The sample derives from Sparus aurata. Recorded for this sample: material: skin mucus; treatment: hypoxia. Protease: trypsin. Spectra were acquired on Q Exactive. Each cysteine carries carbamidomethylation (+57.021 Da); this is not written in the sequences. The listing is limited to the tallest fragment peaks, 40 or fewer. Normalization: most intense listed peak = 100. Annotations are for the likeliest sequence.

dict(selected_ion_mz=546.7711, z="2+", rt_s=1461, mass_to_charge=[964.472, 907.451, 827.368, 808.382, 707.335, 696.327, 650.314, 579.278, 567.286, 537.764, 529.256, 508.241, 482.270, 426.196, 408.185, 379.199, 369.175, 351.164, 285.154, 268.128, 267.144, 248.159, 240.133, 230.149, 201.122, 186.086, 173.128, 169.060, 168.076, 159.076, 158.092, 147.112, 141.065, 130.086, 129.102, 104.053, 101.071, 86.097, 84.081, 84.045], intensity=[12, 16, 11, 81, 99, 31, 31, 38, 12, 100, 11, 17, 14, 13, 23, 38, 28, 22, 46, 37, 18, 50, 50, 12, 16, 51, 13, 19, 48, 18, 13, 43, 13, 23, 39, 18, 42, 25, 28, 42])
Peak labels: {"y1 +K": 147.112, "y2 +T": 248.159, "y3 +M": 379.199, "y4 +E": 508.241, "y5 +A": 579.278, "y6 +A": 650.314, "y7 +G": 707.335, "y8 +T": 808.382, "y9 +V": 907.451, "y10 +G": 964.472, "b2 +QG": 186.086, "b3 +V": 285.154, "y1-18": 129.102, "y1-17": 130.086, "y2-18": 230.149, "b2-18": 168.076, "b2-17": 169.060, "b3-18": 267.144, "b3-17": 268.128, "b4-17": 369.175, "b5-17": 426.196, "b7-18": 567.286, "b8-18": 696.327, "b9-18": 827.368, "a1": 101.071, "a2": 158.092, "parent-18^2": 537.764, "int TG-18": 141.065, "int TG": 159.076, "int VT-28": 173.128, "int VT": 201.122, "imm. E-18": 84.045, "imm. K-17": 84.081, "imm. M": 104.053}
Proposed peptide: QGVTGAAEMTK, almost certain, 99%
Modified residues: none
Calculated monoisotopic mass: 1091.5281 Da
Precursor mass error: -0.4 ppm
Bonds covered: 10 of 10
Organism: Sparus aurata
Order taken from the database: none